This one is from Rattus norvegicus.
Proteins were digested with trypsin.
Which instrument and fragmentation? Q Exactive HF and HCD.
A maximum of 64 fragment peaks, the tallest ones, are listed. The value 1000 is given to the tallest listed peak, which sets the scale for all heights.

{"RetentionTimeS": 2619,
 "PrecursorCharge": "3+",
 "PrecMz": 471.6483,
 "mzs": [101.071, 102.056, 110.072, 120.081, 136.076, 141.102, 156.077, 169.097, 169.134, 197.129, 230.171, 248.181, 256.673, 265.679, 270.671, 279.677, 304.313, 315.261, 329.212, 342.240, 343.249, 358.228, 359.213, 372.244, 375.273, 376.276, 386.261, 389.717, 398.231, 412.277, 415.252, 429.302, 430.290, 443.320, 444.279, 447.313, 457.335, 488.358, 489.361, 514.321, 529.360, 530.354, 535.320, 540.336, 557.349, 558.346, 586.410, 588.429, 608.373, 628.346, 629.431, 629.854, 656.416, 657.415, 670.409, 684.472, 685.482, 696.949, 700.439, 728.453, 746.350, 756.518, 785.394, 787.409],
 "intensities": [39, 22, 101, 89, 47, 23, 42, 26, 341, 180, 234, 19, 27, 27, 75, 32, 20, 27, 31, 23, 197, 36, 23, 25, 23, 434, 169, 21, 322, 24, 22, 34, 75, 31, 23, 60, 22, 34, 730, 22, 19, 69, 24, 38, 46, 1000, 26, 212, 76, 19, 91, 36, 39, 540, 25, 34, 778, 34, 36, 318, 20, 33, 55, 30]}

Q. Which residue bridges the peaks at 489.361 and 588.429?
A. The gap equals 99.068 and corresponds to valine (V), which has a residue mass of 99.068.

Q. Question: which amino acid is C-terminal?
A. Lysine, i.e. K.

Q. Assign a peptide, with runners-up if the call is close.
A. [+229.1629]-LSQVAPVLK[+229.1629]
Match confidence: secure

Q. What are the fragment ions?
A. 558.346 b3 | 685.482 y4 | 489.361 y2 | 657.415 b4 | 376.276 y1 | 169.134 internal PV-CO | 728.453 b5 | 230.171 intact tag | 588.429 y3 | 197.129 internal PV | 430.290 b2 | 530.354 a3 | 101.071 immonium Q | 540.336 b3-H2O | 756.518 y5 | 315.261 a1 | 169.097 internal AP | 412.277 b2-H2O | 141.102 internal AP-CO

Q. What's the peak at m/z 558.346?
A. m/z: 558.346 | Ion: b3 | Description: the first 3 residues (LSQ), charge 1+

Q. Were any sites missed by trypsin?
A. Count: 0.